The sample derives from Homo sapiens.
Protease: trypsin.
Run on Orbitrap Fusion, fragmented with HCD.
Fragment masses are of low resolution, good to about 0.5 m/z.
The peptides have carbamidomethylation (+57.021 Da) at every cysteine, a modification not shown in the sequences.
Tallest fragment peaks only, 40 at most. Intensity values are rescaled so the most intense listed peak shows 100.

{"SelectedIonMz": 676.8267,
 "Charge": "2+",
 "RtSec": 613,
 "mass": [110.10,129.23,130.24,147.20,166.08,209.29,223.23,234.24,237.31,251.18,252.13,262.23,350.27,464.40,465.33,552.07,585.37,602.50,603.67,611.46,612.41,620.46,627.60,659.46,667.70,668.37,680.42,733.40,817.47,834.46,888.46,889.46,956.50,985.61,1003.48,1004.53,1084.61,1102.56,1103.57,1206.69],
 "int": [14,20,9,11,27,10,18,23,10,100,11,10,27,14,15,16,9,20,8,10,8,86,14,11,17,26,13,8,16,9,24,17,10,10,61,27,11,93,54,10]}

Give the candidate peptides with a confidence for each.
LHVDAHTDTTDK - secure, 99%

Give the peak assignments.
110.10 imm H
129.23 y1-H2O
147.20 y1
223.23 a2
251.18 b2
262.23 y2
350.27 b3
464.40 y4
465.33 b4
552.07 y10^2+
611.46 y11-H2O^2+
620.46 y11^2+
667.70 parent-H2O^2+
680.42 y6
817.47 y7
888.46 y8
1003.48 y9
1004.53 y9 M+1
1084.61 y10-H2O
1102.56 y10
1103.57 y10 M+1
1206.69 b11

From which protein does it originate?
Guanidino acid hydrolase, mitochondrial (AGMAT, Q9BSE5), residues 182 to 193.

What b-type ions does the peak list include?
b2, b3, b4 and b11.